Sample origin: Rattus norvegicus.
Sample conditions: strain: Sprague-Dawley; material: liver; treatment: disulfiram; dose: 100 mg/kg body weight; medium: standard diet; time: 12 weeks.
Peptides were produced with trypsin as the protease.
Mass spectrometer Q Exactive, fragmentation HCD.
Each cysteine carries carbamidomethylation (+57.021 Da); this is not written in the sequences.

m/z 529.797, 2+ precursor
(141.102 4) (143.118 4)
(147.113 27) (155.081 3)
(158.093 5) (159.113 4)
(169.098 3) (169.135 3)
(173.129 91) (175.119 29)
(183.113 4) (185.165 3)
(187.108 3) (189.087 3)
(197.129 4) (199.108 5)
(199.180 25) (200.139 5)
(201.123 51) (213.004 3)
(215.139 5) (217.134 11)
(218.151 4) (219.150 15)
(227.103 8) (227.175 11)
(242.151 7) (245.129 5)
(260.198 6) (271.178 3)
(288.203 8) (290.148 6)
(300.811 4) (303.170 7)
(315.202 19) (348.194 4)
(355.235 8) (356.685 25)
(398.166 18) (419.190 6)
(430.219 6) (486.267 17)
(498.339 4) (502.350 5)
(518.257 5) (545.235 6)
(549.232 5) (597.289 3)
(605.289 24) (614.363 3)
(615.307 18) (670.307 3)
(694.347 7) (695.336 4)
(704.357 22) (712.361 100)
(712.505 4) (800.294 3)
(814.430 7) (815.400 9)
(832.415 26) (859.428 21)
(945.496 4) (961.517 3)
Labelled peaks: y1-NH3 158.09, y1 175.12, a2 199.18, b2 227.18, y2 290.15, b3 355.24, y3 419.19, y4 518.26, y5 605.29, y6 704.36, y7 832.42, y8 945.50
Sequence: LLQVSVEDR (very strong)
Molecular formula: C45H79N13O16
Calculated monoisotopic mass: 1057.5768 Da
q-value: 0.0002
Neutral mass: 1057.579 Da
Residues whose order the peaks leave open: none